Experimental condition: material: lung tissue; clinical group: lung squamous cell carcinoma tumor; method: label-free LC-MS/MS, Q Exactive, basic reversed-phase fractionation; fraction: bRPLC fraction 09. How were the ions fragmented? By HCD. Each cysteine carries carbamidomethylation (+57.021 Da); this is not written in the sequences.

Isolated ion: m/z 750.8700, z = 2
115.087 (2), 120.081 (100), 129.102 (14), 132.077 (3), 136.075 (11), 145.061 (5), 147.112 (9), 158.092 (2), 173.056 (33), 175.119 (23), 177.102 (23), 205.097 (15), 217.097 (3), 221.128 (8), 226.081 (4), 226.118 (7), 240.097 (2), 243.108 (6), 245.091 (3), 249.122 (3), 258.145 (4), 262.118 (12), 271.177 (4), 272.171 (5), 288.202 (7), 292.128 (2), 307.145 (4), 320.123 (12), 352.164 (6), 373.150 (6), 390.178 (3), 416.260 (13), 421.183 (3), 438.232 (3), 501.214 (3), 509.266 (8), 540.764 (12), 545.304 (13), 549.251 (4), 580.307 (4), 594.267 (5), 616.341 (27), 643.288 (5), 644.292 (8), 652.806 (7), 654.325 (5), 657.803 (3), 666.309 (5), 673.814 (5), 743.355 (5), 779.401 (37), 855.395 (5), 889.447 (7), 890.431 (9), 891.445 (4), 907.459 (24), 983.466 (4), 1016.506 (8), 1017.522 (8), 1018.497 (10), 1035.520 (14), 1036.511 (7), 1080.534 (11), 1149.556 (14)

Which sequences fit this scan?
GFFNQQYAEQLR
Reliability: 0.90

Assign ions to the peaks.
y_1 175.119
y_2 288.202
y_3 416.260
y_4 545.304
y_5 616.341
y_6 779.401
y_7 907.459
y_8 1035.520
y_9 1149.556
b_2 205.097
b_3 352.164
b_5 594.267
y_1-17 158.092
y_2-17 271.177
y_7-18 889.447
y_7-17 890.431
y_8-17 1018.497
a_2 177.102
int. NQ 243.108
int. FN 262.118
int. QY 292.128
int. FNQ 390.178
F immonium 120.081
Y immonium 136.075

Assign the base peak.
m/z 120.081 represents F immonium, namely the immonium ion of phenylalanine.

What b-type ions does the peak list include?
b2, b3 and b5.